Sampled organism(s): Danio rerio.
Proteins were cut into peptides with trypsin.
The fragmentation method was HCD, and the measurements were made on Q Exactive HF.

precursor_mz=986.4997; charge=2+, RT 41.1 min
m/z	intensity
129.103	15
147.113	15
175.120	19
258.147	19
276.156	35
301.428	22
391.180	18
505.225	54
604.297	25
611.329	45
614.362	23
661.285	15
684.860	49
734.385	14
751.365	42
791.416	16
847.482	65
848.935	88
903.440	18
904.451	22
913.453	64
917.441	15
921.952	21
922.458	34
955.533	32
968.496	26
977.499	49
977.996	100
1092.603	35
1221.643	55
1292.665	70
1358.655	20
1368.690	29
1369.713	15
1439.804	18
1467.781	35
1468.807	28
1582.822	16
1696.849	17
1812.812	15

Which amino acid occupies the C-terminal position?
That is lysine (K).

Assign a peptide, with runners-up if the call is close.
GTTVVRPMLHEFVNDEK
How sure: 0.99

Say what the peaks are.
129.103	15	y1-H2O
147.113	15	y1
175.120	19	none
258.147	19	y2-H2O
276.156	35	y2
301.428	22	none
391.180	18	y3
505.225	54	y4
604.297	25	y5
611.329	45	b11 2+
614.362	23	b6
661.285	15	none
684.860	49	b12 2+
734.385	14	b13 2+
751.365	42	y6
791.416	16	b14 2+
847.482	65	none
848.935	88	b15 2+
903.440	18	none
904.451	22	b16-H2O 2+
913.453	64	b16 2+
917.441	15	none
921.952	21	none
922.458	34	none
955.533	32	b9
968.496	26	none
977.499	49	prec-H2O 2+
977.996	100	prec-NH3 2+
1092.603	35	b10
1221.643	55	b11
1292.665	70	none
1358.655	20	y11
1368.690	29	none
1369.713	15	none
1439.804	18	none
1467.781	35	b13
1468.807	28	none
1582.822	16	none
1696.849	17	b15
1812.812	15	none